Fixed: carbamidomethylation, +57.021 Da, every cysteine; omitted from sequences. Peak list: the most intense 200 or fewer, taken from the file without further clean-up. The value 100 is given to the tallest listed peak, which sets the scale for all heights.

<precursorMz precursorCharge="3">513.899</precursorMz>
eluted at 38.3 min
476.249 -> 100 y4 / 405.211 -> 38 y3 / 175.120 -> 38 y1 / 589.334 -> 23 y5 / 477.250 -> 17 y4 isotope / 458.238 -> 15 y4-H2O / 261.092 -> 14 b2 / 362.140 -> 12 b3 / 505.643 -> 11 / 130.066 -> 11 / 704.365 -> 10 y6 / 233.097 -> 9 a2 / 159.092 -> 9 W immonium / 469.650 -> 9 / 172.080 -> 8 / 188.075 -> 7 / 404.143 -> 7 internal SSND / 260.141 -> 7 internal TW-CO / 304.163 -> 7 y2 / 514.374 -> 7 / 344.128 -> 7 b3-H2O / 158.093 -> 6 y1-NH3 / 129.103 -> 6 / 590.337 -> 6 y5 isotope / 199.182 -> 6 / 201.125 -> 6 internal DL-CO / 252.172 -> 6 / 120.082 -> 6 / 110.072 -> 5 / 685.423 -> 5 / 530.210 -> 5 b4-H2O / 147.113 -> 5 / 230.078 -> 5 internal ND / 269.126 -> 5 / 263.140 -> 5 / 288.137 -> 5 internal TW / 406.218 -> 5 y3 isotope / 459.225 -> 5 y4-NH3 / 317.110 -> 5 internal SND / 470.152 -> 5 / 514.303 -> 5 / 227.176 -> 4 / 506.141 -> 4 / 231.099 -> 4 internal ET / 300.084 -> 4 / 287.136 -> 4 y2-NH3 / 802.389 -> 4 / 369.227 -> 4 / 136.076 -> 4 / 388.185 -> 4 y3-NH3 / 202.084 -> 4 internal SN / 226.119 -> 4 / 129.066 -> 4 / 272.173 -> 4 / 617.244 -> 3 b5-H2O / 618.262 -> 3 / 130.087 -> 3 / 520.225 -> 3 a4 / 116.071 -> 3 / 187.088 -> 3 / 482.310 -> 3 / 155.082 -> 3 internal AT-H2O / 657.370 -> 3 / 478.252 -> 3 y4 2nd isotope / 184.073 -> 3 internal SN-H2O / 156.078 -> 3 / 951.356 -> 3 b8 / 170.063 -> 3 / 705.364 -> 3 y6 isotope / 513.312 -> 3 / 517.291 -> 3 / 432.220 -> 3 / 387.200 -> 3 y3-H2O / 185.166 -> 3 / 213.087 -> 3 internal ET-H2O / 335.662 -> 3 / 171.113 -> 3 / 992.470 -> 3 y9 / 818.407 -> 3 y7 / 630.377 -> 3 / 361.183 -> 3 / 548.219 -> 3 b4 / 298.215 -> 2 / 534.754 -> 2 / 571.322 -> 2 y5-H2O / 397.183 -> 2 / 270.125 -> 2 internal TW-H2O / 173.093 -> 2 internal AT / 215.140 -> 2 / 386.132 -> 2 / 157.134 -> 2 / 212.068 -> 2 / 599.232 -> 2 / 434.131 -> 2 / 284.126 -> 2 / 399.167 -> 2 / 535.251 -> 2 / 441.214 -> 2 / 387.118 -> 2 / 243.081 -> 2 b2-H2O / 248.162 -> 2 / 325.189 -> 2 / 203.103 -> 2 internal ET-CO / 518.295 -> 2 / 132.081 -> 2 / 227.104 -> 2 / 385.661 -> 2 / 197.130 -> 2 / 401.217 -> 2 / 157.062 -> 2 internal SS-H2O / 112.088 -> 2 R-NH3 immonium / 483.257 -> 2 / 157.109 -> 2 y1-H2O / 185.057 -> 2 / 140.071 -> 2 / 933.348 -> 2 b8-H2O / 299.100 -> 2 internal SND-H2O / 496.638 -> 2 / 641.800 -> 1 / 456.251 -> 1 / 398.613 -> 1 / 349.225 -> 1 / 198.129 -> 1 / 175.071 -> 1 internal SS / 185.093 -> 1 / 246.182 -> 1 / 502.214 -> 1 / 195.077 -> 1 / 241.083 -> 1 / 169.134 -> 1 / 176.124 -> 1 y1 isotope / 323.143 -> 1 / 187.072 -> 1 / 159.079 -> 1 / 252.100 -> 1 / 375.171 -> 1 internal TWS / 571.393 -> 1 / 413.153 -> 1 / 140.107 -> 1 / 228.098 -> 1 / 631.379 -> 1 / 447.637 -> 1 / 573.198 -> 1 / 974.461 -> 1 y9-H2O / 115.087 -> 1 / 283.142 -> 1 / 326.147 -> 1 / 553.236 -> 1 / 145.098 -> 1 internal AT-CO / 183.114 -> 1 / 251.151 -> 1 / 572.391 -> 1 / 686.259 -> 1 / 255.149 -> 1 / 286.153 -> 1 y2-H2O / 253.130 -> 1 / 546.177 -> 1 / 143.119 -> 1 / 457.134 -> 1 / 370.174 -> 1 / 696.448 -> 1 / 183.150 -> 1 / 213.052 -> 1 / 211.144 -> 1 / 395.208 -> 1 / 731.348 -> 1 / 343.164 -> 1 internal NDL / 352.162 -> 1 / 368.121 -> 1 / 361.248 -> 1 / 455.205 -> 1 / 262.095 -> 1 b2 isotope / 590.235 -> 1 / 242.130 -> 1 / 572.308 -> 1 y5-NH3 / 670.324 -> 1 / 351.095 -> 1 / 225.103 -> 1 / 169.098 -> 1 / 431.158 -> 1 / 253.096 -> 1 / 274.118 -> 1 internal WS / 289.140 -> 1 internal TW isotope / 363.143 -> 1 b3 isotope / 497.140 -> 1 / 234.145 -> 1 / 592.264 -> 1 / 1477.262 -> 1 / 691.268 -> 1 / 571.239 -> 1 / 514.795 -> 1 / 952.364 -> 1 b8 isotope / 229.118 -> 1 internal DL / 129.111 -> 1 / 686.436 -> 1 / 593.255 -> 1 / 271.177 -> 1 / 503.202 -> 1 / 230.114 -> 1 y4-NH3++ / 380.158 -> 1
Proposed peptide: METWSSNDLATER
Estimated confidence: very strong, 99%
PTMs: none; Share of listed intensity explained: 59%; Source protein: Aminopeptidase O (AOPEP, Q8N6M6); Organism: Homo sapiens

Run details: Biological source: Homo sapiens. Proteins were digested with trypsin. Ions fragmented via HCD.